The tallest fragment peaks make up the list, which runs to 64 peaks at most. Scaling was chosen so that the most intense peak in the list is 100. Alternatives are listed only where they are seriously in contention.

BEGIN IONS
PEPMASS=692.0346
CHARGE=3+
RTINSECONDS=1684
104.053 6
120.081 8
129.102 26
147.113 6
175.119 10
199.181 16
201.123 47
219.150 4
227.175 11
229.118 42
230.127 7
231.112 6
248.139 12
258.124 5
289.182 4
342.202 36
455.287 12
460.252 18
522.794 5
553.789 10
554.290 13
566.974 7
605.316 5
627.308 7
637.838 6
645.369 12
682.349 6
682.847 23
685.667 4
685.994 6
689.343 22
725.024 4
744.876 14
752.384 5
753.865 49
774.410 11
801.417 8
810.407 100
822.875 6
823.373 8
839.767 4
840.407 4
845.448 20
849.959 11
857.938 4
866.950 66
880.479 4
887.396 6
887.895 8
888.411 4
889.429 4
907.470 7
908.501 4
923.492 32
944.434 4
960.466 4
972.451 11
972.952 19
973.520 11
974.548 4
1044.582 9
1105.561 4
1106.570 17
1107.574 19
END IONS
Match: DIIILECTEAKAEGKPTSR (secure)
Modified residues: none | Theoretical neutral mass: 2073.0776 Da | Share of listed intensity explained: 60% | Bond coverage: 12 of 18 | Protein: Large ribosomal subunit protein bL33 (rpmG, B2ULP6) | Residues: 4-22 | Measured neutral mass: 2073.082 Da | Residues the ladder does not order: D1-I2, T8-E9, A10-K11, G14-K15, P16-S18
Peak assignments:
175.119 → y1
460.252 → y4
645.369 → y6
774.410 → y7
845.448 → y8
1044.582 → y10
522.794 → y10^2
637.838 → y12^2
689.343 → y13^2
753.865 → y14^2
810.407 → y15^2
866.950 → y16^2
923.492 → y17^2
229.118 → b2
342.202 → b3
455.287 → b4
857.938 → y16-H2O^2
201.123 → a2
199.181 → internal II-CO
227.175 → internal II

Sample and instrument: Source organism: Akkermansia muciniphila ATCC BAA-835. Conditions of this sample: strain: MucT (ATCC BAA-835); material: cells; medium: basal medium; treatment: vehicle control; time: 21 h. For digestion, trypsin was used. Fragmentation by HCD; spectra measured on Orbitrap Exploris 480.